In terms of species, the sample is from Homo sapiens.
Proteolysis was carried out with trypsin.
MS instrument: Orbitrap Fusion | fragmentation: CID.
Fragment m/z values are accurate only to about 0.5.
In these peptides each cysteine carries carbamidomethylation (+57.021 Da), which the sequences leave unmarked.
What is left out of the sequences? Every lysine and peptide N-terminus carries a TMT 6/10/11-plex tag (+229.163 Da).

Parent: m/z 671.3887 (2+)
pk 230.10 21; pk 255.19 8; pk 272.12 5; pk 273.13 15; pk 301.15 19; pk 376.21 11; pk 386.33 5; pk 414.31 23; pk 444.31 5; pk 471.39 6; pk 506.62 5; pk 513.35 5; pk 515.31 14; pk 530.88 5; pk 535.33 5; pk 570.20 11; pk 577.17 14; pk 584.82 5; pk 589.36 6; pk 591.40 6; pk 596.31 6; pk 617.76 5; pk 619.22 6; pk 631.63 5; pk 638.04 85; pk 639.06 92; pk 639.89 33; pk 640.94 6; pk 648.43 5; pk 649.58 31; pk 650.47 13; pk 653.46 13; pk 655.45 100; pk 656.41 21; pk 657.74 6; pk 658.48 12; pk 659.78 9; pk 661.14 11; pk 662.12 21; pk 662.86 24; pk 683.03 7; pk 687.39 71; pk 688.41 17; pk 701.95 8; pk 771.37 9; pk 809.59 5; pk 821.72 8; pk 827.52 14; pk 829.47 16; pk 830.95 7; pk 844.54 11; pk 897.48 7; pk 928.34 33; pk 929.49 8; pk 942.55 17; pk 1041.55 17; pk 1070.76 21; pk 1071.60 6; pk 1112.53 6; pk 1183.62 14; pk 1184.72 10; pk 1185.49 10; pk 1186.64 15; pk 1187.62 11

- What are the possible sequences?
  ALTGDAAIQPR
Estimated probability: 0.99

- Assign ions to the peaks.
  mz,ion
655.45,y6
687.39,b5
928.34,y9
414.31,b2
656.41,y6 iso1
301.15,b1
688.41,b5 iso1
942.55,b8
1041.55,y10
829.47,b7
273.13,a1
827.52,y8
515.31,b3
255.19,y2-NH3
929.49,y9 iso1
386.33,a2
272.12,y2
513.35,y4

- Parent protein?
  Putative GTP-binding protein 6 (GTPBP6, O43824), residues 313 to 323.